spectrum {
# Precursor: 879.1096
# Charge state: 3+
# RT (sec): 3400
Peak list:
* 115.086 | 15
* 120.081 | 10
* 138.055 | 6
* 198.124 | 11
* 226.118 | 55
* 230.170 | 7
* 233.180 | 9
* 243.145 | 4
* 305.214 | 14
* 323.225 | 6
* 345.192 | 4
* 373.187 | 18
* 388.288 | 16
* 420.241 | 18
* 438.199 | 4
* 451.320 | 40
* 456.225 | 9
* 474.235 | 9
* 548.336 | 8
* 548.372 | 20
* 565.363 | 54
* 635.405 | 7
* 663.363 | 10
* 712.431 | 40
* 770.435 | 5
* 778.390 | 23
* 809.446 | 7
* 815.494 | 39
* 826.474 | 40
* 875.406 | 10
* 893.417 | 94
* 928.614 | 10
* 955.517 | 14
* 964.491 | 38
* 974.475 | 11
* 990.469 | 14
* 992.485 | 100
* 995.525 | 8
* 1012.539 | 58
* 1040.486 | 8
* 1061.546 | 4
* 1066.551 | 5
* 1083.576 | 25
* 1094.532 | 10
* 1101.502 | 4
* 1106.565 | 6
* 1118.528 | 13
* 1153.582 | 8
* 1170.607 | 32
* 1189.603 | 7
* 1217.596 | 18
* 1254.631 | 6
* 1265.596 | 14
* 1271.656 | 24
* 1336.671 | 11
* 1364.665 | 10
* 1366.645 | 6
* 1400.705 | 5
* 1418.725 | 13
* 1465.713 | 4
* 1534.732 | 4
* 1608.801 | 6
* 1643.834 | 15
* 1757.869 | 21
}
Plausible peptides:
1) DK(tmtpro)DDDVPQFTSAGENFNK(tmtpro) - confident
Theoretical neutral mass: 2634.3059 Da; Explained intensity: 74%; Order not shown by the fragments: D1-K2, P7-Q8
Assigned peaks:
451.320 → y1
565.363 → y2
712.431 → y3
826.474 → y4
955.517 → y5
1012.539 → y6
1083.576 → y7
1170.607 → y8
1271.656 → y9
1418.725 → y10
1643.834 → y12
548.336 → b2
663.363 → b3
778.390 → b4
893.417 → b5
992.485 → b6
1217.596 → b8
1364.665 → b9
1465.713 → b10
809.446 → y4-17
1066.551 → y7-17
1153.582 → y8-17
1254.631 → y9-17
1400.705 → y10-18
875.406 → b5-18
974.475 → b6-18
1534.732 → b11-18
964.491 → a6
1189.603 → a8
1336.671 → a9
198.124 → internal-PQ-28
226.118 → internal-PQ
373.187 → internal-PQF
474.235 → internal-PQFT
120.081 → imm F
305.214 → tag ion

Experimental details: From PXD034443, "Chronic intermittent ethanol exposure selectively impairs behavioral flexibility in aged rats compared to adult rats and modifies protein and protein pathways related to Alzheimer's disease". Organism of origin: Rattus norvegicus. Sample details: material: hippocampus; time: young adult (8 weeks old at start); tmt mix: ethanol gavage and water gavage rats; fraction: 14. The peptides result from digestion with trypsin. Spectrometer: Q Exactive HF.